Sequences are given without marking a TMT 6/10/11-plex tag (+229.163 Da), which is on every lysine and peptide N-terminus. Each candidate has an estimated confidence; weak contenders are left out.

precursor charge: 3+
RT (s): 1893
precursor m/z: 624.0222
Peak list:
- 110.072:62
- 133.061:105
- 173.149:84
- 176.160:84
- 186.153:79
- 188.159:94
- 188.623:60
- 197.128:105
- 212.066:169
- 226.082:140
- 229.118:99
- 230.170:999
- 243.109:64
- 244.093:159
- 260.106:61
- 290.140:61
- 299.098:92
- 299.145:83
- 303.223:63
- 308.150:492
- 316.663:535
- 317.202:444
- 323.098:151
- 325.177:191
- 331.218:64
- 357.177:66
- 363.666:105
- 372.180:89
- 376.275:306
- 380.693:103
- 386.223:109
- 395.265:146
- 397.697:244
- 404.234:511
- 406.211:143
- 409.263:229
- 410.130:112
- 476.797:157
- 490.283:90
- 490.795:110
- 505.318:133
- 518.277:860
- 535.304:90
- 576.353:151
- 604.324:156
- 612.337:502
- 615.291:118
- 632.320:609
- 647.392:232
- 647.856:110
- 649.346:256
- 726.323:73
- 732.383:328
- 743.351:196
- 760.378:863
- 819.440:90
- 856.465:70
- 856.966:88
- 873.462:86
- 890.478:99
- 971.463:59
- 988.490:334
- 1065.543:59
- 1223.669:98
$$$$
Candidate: TKEYAGDAAEK - near certain
Modified residues: only the fixed ones; Theoretical neutral mass: 1869.0452 Da; Precursor mass error: -0.2 ppm; Backbone bonds with an ion: 8 of 10
Annotated peaks:
230.170  whole tag
244.093  int(AGD)
303.223  a1
331.218  b1
376.275  y1
409.263  b3^2
490.795  b4^2
505.318  y2
576.353  y3
612.337  b7^2
647.392  y4
647.856  b8^2
819.440  y6
890.478  y7
1223.669  b7

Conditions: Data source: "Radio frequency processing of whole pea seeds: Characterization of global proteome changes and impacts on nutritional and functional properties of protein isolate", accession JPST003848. The sample was taken from Lathyrus oleraceus subsp. oleraceus. Recorded for this sample: material: seed protein isolate. Digestion: trypsin. The fragmentation method was HCD, and the measurements were made on Q Exactive.